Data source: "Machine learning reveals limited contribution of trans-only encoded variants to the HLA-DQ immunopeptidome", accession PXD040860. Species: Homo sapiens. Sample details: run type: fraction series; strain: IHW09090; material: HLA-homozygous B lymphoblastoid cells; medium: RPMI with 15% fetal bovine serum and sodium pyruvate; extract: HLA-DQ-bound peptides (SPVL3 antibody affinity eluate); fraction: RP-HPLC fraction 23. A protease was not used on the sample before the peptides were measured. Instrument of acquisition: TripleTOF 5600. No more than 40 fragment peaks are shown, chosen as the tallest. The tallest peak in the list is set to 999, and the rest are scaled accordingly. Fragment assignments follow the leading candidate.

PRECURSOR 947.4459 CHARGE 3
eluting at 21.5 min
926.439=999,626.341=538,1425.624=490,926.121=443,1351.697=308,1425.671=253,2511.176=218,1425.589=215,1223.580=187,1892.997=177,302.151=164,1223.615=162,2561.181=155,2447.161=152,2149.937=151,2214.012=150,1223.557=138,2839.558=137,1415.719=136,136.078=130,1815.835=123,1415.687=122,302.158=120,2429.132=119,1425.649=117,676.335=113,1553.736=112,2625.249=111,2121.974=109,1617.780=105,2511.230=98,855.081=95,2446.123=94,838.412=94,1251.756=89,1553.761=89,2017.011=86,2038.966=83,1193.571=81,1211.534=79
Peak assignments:
302.151 → y2
626.341 → y5
1415.687 → y12
2511.176 → y21
1223.580 → b10
1425.624 → b12
1815.835 → y16-CH4SO
Leading candidate: VDDTQFVRFDSDAASQRM(+15.99)EPRAPW [0.60] or something unlisted [0.40]